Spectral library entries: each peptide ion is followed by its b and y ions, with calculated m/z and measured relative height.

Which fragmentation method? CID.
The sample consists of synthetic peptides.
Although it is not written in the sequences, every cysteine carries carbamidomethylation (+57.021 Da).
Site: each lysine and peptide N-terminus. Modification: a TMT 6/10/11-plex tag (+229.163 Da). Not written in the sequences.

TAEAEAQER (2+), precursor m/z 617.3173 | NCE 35
175.119	40	y(1)
252.132	30	y(4)²⁺
304.162	30	y(2)
316.654	30	y(5)²⁺
331.218	120	b(1)
352.172	60	y(6)²⁺
402.255	150	b(2)
432.220	400	y(3)
452.212	10	y(8)²⁺
503.257	779	y(4)
531.298	999	b(3)
602.335	320	b(4)
632.300	100	y(5)
703.337	779	y(6)
731.377	959	b(5)
802.414	340	b(6)
832.380	130	y(7)
903.417	280	y(8)
930.473	290	b(7)
1059.516	390	b(8)

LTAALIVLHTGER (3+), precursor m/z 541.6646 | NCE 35
175.119	81	y(1)
231.619	10	y(4)²⁺
300.148	232	y(5)²⁺
304.162	20	y(2)
343.254	40	b(1)
356.690	121	y(6)²⁺
361.183	182	y(3)
444.302	131	b(2)
462.231	504	y(4)
462.767	192	y(8)²⁺
515.339	111	b(3)
519.309	262	y(9)²⁺
554.827	20	y(10)²⁺
581.381	414	b(9)²⁺
586.376	363	b(4)
590.346	40	y(11)²⁺
599.290	999	y(5)
631.905	262	b(10)²⁺
640.870	323	y(12)²⁺
660.416	40	b(11)²⁺
699.460	948	b(5)
712.374	656	y(6)
724.937	272	b(12)²⁺
811.442	393	y(7)
812.544	766	b(6)
911.613	272	b(7)
924.526	131	y(8)
1024.697	111	b(8)

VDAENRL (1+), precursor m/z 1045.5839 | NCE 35
402.246	210	y(3)
444.266	70	b(2)
515.303	30	b(3)
531.289	20	y(4)
602.326	999	y(5)
644.345	70	b(4)
717.353	70	y(6)
758.388	60	b(5)
914.489	300	b(6)

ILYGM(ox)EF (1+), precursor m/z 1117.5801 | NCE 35
343.254	220	b(1)
442.164	20	y(3)
456.338	659	b(2)
499.186	20	y(4)
619.402	759	b(3)
662.249	30	y(5)
676.423	440	b(4)
775.333	310	y(6)
823.459	430	b(5)
952.501	999	b(6)

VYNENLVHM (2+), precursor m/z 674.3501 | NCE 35
287.117	280	y(2)
329.239	20	b(1)
386.186	40	y(3)
492.302	20	b(2)
499.270	10	y(4)
599.825	689	b(8)²⁺
606.345	20	b(3)
613.313	30	y(5)
735.387	60	b(4)
849.430	130	b(5)
962.514	270	b(6)
1019.461	20	y(8)
1061.583	999	b(7)

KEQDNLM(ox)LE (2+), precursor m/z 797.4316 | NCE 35
480.282	440	b(4)²⁺
537.303	200	b(5)²⁺
587.428	40	b(1)
593.845	400	b(6)²⁺
635.307	360	y(5)
667.363	999	b(7)²⁺
716.471	80	b(2)
723.905	440	b(8)²⁺
959.556	200	b(4)
1073.599	40	b(5)
1186.683	80	b(6)

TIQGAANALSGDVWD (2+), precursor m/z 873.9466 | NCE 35
320.124	255	y(2)
331.218	43	b(1)
419.193	43	y(3)
444.302	170	b(2)
572.361	170	b(3)
591.241	85	y(5)
629.382	85	b(4)
678.273	489	y(6)
700.419	361	b(5)
771.456	446	b(6)
791.357	255	y(7)
862.394	85	y(8)
885.499	191	b(7)
956.536	404	b(8)
976.437	170	y(9)
1047.474	106	y(10)
1069.620	999	b(9)
1156.652	234	b(10)
1175.533	85	y(12)
1213.674	43	b(11)
1303.591	43	y(13)
1328.701	170	b(12)
1427.769	510	b(13)

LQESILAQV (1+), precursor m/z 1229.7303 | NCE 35
471.313	60	b(2)
600.355	150	b(3)
687.387	300	b(4)
800.472	529	b(5)
887.483	10	y(8)
913.556	859	b(6)
984.593	999	b(7)
1112.651	899	b(8)

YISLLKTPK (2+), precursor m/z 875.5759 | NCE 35
376.276	440	y(1)
393.234	370	b(1)
466.321	90	y(4)²⁺
473.328	999	y(2)
506.318	240	b(2)
522.863	80	y(5)²⁺
574.376	440	y(3)
579.405	60	y(6)²⁺
588.891	200	b(6)²⁺
593.350	300	b(3)
622.921	220	y(7)²⁺
639.415	250	b(7)²⁺
679.463	250	y(8)²⁺
687.942	160	b(8)²⁺
706.434	330	b(4)
819.518	470	b(5)
931.634	619	y(4)
1044.718	500	y(5)
1157.802	190	y(6)
1176.776	819	b(6)
1244.834	539	y(7)
1277.823	739	b(7)
1357.918	380	y(8)
1374.876	50	b(8)

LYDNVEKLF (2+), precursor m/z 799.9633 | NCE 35
343.254	190	b(1)
506.318	110	b(2)
621.345	999	b(3)
636.428	260	y(3)
660.882	639	b(7)²⁺
717.424	629	b(8)²⁺
735.387	130	b(4)
765.471	170	y(4)
834.456	130	b(5)
864.539	80	y(5)
963.498	270	b(6)
978.582	879	y(6)
1093.609	190	y(7)
1256.672	300	y(8)

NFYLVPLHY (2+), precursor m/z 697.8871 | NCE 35
319.140	170	y(2)
432.224	10	y(3)
491.282	10	b(2)
529.277	400	y(4)
607.350	280	b(8)²⁺
628.345	30	y(5)
654.345	40	b(3)
767.429	200	b(4)
866.497	999	b(5)
963.550	20	b(6)
1076.634	410	b(7)

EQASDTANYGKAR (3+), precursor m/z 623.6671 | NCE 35
359.213	60	b(1)
412.253	30	y(5)²⁺
469.274	40	y(6)²⁺
487.271	70	b(2)
504.793	60	y(7)²⁺
555.317	999	y(8)²⁺
558.308	60	b(3)
603.414	70	y(3)
612.830	40	y(9)²⁺
645.341	40	b(4)
656.346	20	y(10)²⁺
660.435	40	y(4)
691.865	70	y(11)²⁺
755.894	100	y(12)²⁺
760.367	440	b(5)
812.423	60	b(11)²⁺
823.499	20	y(5)
847.941	140	b(12)²⁺
861.415	40	b(6)
932.452	30	b(7)
937.542	30	y(6)
1008.579	10	y(7)
1046.495	40	b(8)
1109.626	10	y(8)